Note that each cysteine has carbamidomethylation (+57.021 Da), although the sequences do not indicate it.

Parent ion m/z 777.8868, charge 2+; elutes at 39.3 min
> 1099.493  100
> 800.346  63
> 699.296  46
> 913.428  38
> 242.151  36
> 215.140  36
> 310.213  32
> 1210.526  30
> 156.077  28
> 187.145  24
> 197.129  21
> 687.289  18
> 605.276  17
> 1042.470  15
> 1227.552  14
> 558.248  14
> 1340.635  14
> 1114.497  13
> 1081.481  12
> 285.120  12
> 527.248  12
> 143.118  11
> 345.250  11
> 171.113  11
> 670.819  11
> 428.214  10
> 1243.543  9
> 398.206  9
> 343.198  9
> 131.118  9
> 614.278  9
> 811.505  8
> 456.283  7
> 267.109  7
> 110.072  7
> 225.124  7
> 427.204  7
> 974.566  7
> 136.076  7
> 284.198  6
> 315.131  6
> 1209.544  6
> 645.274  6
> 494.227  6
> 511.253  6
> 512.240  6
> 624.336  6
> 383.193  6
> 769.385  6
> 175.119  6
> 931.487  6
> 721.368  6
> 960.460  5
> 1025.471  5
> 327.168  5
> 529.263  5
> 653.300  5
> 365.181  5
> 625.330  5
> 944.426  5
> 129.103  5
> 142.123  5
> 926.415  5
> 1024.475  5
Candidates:
- LTLQGELTGDELEH, 99%
Calculated monoisotopic mass: 1553.7573 Da; Mass error: +1.1 ppm; Intensity explained: 72%; Source protein: Tuftelin (TUFT1, Q9NNX1); Species: Homo sapiens; Stretches of unproven order: L1-T2, G9-D10
Explained peaks: 110.07 immonium H; 156.08 y1; 187.15 a2; 197.13 b2-H2O; 215.14 b2; 242.15 internal LQ; 267.11 y2-H2O; 285.12 y2; 310.21 b3-H2O; 315.13 internal QGE; 343.20 internal TLQ; 398.21 y3; 428.21 internal LQGE; 456.28 b4; 527.25 y4; 605.28 y11-H2O²⁺; 614.28 y11²⁺; 624.34 b6-H2O; 670.82 y12²⁺; 699.30 y6; 800.35 y7; 913.43 y8; 1042.47 y9; 1081.48 y10-H2O; 1099.49 y10; 1209.54 y11-H2O; 1210.53 y11-NH3; 1227.55 y11; 1340.64 y12

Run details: Species sampled: Homo sapiens. Fragmentation type: HCD.